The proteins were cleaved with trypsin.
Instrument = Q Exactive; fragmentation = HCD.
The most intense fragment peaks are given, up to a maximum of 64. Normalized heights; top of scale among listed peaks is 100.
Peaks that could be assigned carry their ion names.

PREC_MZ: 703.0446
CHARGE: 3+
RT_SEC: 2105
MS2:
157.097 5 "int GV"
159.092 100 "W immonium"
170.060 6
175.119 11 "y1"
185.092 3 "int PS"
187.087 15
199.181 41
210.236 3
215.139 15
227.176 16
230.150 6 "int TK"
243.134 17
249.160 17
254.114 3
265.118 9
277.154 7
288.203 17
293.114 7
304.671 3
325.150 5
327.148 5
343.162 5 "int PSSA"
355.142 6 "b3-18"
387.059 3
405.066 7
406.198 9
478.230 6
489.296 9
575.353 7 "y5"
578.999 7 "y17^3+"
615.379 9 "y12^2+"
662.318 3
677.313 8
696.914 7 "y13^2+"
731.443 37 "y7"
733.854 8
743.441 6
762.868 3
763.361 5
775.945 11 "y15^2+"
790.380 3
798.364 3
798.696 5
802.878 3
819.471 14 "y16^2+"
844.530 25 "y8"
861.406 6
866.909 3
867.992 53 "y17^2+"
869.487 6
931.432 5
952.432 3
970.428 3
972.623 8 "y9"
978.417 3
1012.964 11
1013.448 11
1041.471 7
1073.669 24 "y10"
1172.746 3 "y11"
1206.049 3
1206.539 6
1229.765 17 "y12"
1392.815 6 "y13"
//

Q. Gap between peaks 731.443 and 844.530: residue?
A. The gap amounts to 113.087; the matching residue is leucine or isoleucine (L/I) at residue mass 113.084.

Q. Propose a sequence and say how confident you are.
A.
1) EGWPSSAYGVTKIGVTVLSR	0.99